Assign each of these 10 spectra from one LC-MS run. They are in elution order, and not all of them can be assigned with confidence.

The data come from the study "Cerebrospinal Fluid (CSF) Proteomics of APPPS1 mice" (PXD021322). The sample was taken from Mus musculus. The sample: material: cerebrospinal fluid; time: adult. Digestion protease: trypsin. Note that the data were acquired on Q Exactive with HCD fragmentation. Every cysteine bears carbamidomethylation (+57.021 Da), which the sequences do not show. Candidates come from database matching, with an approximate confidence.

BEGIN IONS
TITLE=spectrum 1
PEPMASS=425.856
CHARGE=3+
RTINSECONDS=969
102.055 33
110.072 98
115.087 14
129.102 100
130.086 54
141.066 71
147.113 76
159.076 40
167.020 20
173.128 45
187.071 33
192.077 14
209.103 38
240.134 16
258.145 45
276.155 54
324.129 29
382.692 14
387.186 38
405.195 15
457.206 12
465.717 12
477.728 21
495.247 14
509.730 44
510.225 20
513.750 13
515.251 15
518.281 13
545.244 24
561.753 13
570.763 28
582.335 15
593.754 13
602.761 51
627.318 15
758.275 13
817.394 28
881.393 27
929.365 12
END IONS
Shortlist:
1) ADAHSM[Oxidation]ELEEK - 0.99
PTMs: oxidation on M6; Calculated mass: 1274.5449 Da; Species: Mus musculus
Annotated peaks:
102.055,immonium E
110.072,immonium H
129.102,y1-H2O
130.086,y1-NH3
147.113,y1
159.076,a2
187.071,b2
209.103,AH internal
258.145,y2-H2O
276.155,y2
324.129,DAH internal
387.186,y3-H2O
405.195,y3
477.728,y8-CH4SO^2
509.730,y8^2
518.281,y4
545.244,y9^2
570.763,y10-CH4SO^2
593.754,y10-H2O^2
602.761,y10^2
758.275,b7
817.394,y7-CH4SO
881.393,y7

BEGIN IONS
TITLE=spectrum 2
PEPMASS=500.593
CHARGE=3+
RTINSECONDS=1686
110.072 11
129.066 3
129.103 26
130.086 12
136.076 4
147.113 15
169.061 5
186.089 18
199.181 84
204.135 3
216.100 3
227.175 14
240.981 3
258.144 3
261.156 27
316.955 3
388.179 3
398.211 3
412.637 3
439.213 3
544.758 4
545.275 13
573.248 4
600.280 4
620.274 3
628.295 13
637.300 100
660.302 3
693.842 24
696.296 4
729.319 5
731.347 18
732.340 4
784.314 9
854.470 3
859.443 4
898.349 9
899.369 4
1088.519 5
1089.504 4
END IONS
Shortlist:
1) LIGQNDKADFHGGK - 0.99
PTMs: none; Calculated mass: 1498.7528 Da; Species: Mus musculus
Annotated peaks:
110.072,immonium H
129.103,y1-H2O
130.086,y1-NH3
147.113,y1
186.089,GQ internal
199.181,a2
204.135,y2
227.175,b2
261.156,y3
398.211,y4
544.758,y10^2
600.280,y11-NH3^2
628.295,y12-H2O^2
637.300,y12^2
693.842,y13^2
731.347,y7
859.443,y8
1088.519,y10

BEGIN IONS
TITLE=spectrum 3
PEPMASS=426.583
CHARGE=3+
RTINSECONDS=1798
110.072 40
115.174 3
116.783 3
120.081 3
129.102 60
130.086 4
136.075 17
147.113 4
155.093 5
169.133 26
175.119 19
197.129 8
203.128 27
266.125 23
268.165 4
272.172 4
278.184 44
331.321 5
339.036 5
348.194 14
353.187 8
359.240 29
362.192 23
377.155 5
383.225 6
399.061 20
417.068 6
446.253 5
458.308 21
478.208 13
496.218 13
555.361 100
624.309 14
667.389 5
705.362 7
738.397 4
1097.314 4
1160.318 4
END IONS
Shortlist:
1) HQETKVPVAIR - 0.99
PTMs: none; Calculated mass: 1276.7252 Da; Species: Mus musculus
Annotated peaks:
110.072,immonium H
169.133,VP-CO internal
175.119,y1
197.129,VP internal
266.125,b2
268.165,PVA internal
278.184,y5^2
353.187,b6-H2O^2
359.240,y3
362.192,b6^2
377.155,b3-H2O
458.308,y4
478.208,b4-H2O
496.218,b4
555.361,y5
624.309,b5
705.362,b6-H2O

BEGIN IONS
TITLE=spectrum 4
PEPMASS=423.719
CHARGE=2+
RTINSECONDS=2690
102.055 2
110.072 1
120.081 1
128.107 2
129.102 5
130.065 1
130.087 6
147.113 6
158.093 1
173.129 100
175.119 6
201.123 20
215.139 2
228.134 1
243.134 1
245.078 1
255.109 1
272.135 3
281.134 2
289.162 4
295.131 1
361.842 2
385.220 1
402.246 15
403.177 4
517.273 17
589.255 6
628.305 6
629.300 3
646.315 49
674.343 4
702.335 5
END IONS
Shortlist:
1) SLEDLNR - 0.99
PTMs: none; Calculated mass: 845.4243 Da; Species: Mus musculus
Annotated peaks:
102.055,immonium E
158.093,y1-NH3
173.129,a2
175.119,y1
201.123,b2
215.139,LE-CO internal
228.134,LN internal
243.134,LE internal
245.078,ED internal
272.135,y2-NH3
289.162,y2
385.220,y3-NH3
402.246,y3
517.273,y4
628.305,y5-H2O
646.315,y5

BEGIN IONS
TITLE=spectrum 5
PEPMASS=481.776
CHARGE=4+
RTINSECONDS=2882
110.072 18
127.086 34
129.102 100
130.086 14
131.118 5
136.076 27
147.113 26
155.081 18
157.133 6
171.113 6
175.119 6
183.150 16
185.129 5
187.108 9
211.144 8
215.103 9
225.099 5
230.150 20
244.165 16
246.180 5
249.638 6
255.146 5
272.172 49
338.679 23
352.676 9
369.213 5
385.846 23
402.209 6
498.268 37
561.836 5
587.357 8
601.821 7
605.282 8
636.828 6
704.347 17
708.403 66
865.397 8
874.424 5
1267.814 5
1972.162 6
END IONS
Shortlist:
1) VSHHSGVVALTKPIPEPR - 0.90
PTMs: none; Calculated mass: 1923.0690 Da; Species: Mus musculus
Annotated peaks:
110.072,immonium H
175.119,y1
187.108,b2
249.638,y4^2
255.146,y2-NH3
272.172,y2
352.676,b7^2
402.209,b8^2
498.268,y4
605.282,b6
704.347,b7
708.403,y6

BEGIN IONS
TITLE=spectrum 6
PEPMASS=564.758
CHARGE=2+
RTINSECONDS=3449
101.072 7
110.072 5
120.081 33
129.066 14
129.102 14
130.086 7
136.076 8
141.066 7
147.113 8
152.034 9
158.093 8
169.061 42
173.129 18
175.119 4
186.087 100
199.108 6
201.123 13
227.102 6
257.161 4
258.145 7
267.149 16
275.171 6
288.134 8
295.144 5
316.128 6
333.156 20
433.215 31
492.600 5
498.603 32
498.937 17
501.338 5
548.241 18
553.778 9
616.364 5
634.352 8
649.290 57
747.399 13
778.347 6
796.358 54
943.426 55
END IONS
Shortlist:
1) GQFFTDSNGR - 0.99
PTMs: none; Calculated mass: 1127.4996 Da; Species: Mus musculus
Annotated peaks:
101.072,immonium Q
120.081,immonium F
158.093,a2
169.061,b2-NH3
175.119,y1
186.087,b2
267.149,FF-CO internal
295.144,FF internal
316.128,b3-NH3
333.156,b3
433.215,y4
548.241,y5
649.290,y6
778.347,y7-H2O
796.358,y7
943.426,y8

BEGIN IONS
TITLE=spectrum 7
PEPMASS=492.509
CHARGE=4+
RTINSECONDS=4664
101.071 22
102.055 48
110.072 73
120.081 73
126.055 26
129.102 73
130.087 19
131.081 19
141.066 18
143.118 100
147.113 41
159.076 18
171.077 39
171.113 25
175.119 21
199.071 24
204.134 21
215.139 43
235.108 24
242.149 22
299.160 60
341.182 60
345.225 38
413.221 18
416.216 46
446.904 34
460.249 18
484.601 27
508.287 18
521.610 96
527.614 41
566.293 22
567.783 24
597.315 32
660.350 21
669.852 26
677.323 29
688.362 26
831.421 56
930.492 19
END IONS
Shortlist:
1) ESGIELTGHLVPHHDGLR - 0.99
PTMs: none; Calculated mass: 1966.0021 Da; Species: Mus musculus
Annotated peaks:
102.055,a1
110.072,immonium H
175.119,y1
199.071,b2-H2O
299.160,y5^2
345.225,y3
413.221,y11^3
416.216,y7^2
446.904,y12^3
460.249,y4
484.601,y13^3
527.614,y14^3
597.315,y5
669.852,y12^2
831.421,y7
930.492,y8

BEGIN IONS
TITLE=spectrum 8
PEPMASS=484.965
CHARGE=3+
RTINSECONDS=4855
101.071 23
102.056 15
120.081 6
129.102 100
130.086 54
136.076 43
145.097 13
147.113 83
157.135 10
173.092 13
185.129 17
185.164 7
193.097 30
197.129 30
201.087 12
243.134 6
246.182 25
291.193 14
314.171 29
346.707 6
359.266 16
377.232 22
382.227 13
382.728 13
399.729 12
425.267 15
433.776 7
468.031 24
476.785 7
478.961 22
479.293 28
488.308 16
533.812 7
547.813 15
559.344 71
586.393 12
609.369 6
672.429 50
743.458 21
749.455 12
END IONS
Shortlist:
1) [Gln->pyro-Glu]-QIKKQTALAELVK - 0.99
PTMs: cyclisation to pyroglutamate on the N-terminus; Calculated mass: 1451.8712 Da; Species: Mus musculus
Annotated peaks:
101.071,immonium Q
102.056,immonium E
129.102,y1-H2O
130.086,y1-NH3
145.097,TA-CO internal
147.113,y1
157.135,AL-CO internal
173.092,TA internal
185.129,AL internal
197.129,a2
201.087,AE internal
243.134,EL internal
246.182,y2
314.171,LAE internal
346.707,b6-H2O^2
359.266,y3
382.227,b7-H2O^2
478.961,precursor-H2O^3
479.293,precursor-NH3^3
488.308,y4
547.813,b10^2
559.344,y5
609.369,b5
672.429,y6
743.458,y7

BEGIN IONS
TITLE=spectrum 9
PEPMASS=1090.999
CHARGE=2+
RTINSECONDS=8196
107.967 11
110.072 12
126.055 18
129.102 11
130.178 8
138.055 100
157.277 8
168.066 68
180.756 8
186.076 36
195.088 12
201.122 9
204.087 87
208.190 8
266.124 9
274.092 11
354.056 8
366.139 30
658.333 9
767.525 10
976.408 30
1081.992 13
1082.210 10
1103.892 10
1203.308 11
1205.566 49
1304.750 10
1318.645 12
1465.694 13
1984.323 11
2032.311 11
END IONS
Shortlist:
1) HGAGDDYFIPSQEFLEAER - 0.60
2) anything else - 0.40
Annotated peaks:
110.072,immonium H
195.088,b2
266.124,b3
976.408,b9
1081.992,precursor-H2O^2
1205.566,y10
1318.645,y11
1465.694,y12

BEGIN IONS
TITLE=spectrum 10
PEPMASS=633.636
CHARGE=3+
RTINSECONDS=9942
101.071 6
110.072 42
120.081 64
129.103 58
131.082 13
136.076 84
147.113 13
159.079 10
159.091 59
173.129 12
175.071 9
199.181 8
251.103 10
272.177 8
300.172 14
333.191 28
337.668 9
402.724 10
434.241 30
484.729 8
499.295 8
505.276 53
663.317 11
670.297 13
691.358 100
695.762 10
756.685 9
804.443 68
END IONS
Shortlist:
1) SSTTNGFDDGIIWATWK - 0.90
PTMs: none; Calculated mass: 1897.8846 Da; Species: Mus musculus
Annotated peaks:
120.081,immonium F
129.103,y1-H2O
147.113,y1
159.091,immonium W
175.071,b2
272.177,IW-CO internal
300.172,IW internal
333.191,y2
337.668,y5-NH3^2
402.724,y6^2
434.241,y3
505.276,y4
691.358,y5
804.443,y6